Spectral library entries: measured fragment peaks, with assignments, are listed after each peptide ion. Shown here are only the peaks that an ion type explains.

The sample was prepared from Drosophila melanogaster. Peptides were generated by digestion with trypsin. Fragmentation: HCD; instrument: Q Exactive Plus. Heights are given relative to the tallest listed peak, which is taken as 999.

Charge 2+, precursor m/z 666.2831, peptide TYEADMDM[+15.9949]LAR
102.055=89 = Imm-E
136.076=158 = Imm-Y
175.119=221 = y1
237.124=999 = a2
265.118=369 = b2
394.160=105 = b3
506.276=58 = y4
621.301=99 = y5
752.342=98 = y6
803.371=61 = y7-CH4SO
867.366=153 = y7
874.405=97 = y8-CH4SO
938.407=222 = y8
1067.449=415 = y9
ID confidence: 0.99

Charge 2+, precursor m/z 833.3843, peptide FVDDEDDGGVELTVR
120.081=707 = Imm-F
175.119=174 = y1
219.149=999 = a2
231.062=85 = int DD
245.077=41 = int DE
247.144=398 = b2
274.187=77 = y2
360.104=125 = int DDE
362.171=153 = b3
375.235=191 = y3
475.130=52 = int DDED
477.198=107 = b4
488.320=170 = y4
617.362=281 = y5
716.431=75 = y6
721.269=37 = b6
773.453=120 = y7
830.473=409 = y8
945.501=328 = y9
1060.527=444 = y10
1171.566=49 = y11-H2O
1189.572=169 = y11
1304.598=217 = y12
1401.617=68 = y13-H2O
1419.624=759 = y13
ID confidence: 0.99

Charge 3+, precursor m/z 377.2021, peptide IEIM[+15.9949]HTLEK
84.045=34 = Imm-E-H2O
84.081=162 = Imm-K-NH3
86.097=999 = Imm-L/I
102.055=45 = Imm-E
110.072=77 = Imm-H
129.103=167 = y1-H2O
130.087=69 = y1-NH3
147.113=134 = y1
215.139=163 = a2
243.134=51 = b2
387.695=53 = y6 2+
412.239=34 = y7-CH4SO 2+
444.237=74 = y7 2+
476.760=27 = y8-CH4SO 2+
499.753=114 = y8-H2O 2+
508.757=43 = y8 2+
627.347=53 = y5
710.385=35 = y6-CH4SO
774.385=55 = y6
ID confidence: 0.99

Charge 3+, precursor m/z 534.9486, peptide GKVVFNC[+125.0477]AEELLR
120.081=790 = Imm-F
175.119=523 = y1
186.124=236 = b2
288.203=219 = y2
384.260=224 = b4
401.287=276 = y3
530.330=588 = y4
641.362=148 = y5-H2O
645.372=133 = b6
659.372=999 = y5
730.410=413 = y6
ID confidence: 0.99

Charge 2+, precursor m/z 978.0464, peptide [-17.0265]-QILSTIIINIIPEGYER
136.076=72 = Imm-Y
175.119=132 = y1
197.128=45 = a2
201.123=73 = int LS
228.135=63 = int IN
310.213=55 = a3
338.207=337 = b3
397.209=75 = int IPEG
407.229=48 = b4-H2O
425.240=46 = b4
508.277=303 = b5-H2O
524.246=110 = y4
526.287=78 = b5
621.361=579 = b6-H2O
639.371=240 = b6
750.342=999 = y6
752.455=277 = b7
863.426=427 = y7
865.541=85 = b8
1090.553=412 = y9
1092.666=196 = b10
1203.637=388 = y10
1316.722=442 = y11
1429.808=72 = y12
ID confidence: 0.99